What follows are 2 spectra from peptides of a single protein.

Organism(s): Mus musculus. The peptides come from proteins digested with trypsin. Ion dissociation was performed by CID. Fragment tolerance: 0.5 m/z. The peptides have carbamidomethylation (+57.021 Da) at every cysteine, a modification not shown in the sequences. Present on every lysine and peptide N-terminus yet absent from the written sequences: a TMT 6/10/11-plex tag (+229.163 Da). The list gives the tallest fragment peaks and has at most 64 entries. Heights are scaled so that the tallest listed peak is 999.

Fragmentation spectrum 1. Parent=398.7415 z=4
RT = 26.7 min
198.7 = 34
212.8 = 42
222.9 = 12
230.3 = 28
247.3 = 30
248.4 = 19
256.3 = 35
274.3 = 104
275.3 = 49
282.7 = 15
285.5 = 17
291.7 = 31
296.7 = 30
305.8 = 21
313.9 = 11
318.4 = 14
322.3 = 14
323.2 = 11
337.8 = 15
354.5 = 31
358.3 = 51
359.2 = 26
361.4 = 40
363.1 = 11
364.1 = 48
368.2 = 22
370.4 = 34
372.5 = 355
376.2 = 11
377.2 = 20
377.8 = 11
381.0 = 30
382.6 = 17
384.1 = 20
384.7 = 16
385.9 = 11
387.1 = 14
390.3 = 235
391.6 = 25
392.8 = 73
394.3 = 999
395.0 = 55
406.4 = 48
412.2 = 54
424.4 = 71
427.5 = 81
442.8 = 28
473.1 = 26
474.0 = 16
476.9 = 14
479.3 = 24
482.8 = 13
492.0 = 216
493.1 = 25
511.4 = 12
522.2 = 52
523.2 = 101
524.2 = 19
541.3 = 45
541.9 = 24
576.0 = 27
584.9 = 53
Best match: GHSVEHALRK [very strong, 98%]
Fragment ions: 427.5: y5++; 492.0: y6++ +E; 390.3: y8+++ +SV; 424.4: b2 +GH; 394.3: precursor-H2O++++

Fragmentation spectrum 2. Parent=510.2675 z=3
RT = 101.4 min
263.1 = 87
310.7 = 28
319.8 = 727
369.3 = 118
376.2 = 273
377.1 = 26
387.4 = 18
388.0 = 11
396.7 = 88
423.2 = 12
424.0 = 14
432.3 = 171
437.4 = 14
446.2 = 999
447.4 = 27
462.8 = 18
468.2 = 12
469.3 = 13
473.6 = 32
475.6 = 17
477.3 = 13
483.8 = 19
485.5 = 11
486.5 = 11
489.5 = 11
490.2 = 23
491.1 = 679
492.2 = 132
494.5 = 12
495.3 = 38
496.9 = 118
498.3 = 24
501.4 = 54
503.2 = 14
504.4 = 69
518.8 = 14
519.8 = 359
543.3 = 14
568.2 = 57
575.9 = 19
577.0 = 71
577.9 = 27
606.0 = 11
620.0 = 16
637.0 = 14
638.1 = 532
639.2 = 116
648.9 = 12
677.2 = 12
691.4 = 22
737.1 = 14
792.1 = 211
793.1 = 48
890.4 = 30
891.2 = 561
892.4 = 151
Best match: WCTDVFDK [very strong, 99%]
Fragment ions: 376.2: y1 +K; 491.1: y2 +D; 638.1: y3 +F; 319.8: y3++; 369.3: y4++ +V; 792.1: b4; 396.7: b4++; 891.2: b5 +V; 446.2: b5++; 519.8: b6++ +F; 577.0: b7++ +D; 568.2: b7-H2O++; 377.1: y1 13C; 492.2: y2 13C; 639.2: y3 13C; 793.1: b4 13C; 892.4: b5 13C

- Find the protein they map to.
  Heat shock 70 kDa protein 12A (Hspa12a, Q8K0U4).

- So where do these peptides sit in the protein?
  GHSVEHALRK (418-427), WCTDVFDK (563-570).

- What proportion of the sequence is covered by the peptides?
  Coverage 3% (18/675 residues).